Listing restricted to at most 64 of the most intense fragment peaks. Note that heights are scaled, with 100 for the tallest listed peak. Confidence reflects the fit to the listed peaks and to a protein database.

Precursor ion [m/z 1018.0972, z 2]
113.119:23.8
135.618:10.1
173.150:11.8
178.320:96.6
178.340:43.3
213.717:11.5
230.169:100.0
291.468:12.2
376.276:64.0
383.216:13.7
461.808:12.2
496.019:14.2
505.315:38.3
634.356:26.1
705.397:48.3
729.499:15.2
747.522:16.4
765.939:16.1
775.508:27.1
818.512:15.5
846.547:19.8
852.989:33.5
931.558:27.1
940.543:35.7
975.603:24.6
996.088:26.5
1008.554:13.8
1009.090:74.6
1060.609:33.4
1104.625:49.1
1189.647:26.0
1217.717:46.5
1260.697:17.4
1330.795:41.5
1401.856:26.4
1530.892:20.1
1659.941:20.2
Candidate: [+229.1629]-TSK[+229.1629]AEELLAEEK[+229.1629] (prob. 99%)
Modified residues: a TMT 6/10/11-plex tag on the N-terminus, a TMT 6/10/11-plex tag on K3 and a TMT 6/10/11-plex tag on K12; Formula: C81[13C]12H158N17[15N]3O29; Theoretical neutral mass: 2034.1817 Da; Error: -0.9 ppm; Matched intensity: 69%; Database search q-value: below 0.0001; Protein match: Dynamin-1-like protein (DNM1L, O00429); Residues: 595-606; Protein's organism: Homo sapiens; Measured neutral mass: 2034.180 Da; Stretches of unproven order: S2-K3
Fragment annotation: 230.169: cleaved tag | 376.276: y1 | 505.315: y2 | 634.356: y3 | 705.397: y4 | 747.522: a3 | 765.939: b10(2+) | 775.508: b3 | 846.547: b4 | 852.989: y11(2+) | 931.558: y6 | 975.603: b5 | 1009.090: prec-H2O(2+) | 1060.609: y7 | 1104.625: b6 | 1189.647: y8 | 1217.717: b7 | 1260.697: y9 | 1330.795: b8 | 1401.856: b9 | 1530.892: b10 | 1659.941: b11

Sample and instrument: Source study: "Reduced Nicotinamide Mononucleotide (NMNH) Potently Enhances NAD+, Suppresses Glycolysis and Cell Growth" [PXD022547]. Sample origin: Homo sapiens. Peptides were generated by digestion with trypsin. The peptide ions were fragmented by HCD; the mass spectrometer was Orbitrap Fusion Lumos.